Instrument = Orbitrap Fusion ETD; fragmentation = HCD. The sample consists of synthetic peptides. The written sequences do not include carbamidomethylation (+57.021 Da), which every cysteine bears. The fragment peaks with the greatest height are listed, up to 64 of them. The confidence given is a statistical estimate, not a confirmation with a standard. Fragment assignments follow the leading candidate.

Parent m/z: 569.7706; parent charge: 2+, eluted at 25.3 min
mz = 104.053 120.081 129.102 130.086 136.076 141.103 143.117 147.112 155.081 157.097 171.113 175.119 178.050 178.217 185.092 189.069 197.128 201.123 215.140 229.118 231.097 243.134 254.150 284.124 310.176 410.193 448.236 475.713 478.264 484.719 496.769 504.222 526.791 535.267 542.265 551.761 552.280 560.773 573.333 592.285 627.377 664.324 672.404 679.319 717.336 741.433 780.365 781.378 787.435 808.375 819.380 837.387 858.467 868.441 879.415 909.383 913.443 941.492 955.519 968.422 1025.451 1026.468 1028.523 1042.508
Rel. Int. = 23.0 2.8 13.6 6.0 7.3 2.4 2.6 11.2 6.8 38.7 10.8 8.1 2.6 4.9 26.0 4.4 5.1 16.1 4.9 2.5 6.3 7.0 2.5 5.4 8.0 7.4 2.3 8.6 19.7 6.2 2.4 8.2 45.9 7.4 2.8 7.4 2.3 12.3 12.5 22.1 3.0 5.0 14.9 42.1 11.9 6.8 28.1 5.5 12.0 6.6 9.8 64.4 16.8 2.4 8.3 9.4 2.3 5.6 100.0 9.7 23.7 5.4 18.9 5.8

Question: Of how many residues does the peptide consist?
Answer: The peptide is 11 residues long.

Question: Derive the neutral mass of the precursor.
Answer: Subtract 1.00728 from the m/z and multiply the result by 2: 1137.527 Da.

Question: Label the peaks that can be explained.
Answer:
104.053	imm M
143.117	a2
171.113	b2
175.119	y1
410.193	y8-18^2
448.236	y3
475.713	y9-18^2
484.719	y9^2
504.222	y10-18^2
535.267	y4
560.773	p-18^2
592.285	y5
679.319	y6
780.365	y7
781.378	y7+i
819.380	y8-18
837.387	y8
968.422	y9
1025.451	y10
1026.468	y10+i

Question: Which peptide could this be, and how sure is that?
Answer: LGMGTSGSLCR (confidence 99%)

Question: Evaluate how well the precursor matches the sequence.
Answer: Against the calculated m/z of 569.7708, the error is -0.4 ppm.

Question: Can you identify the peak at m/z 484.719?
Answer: The peak at m/z 484.719 is y9^2: the last 9 residues (MGTSGSLCR), charge 2+.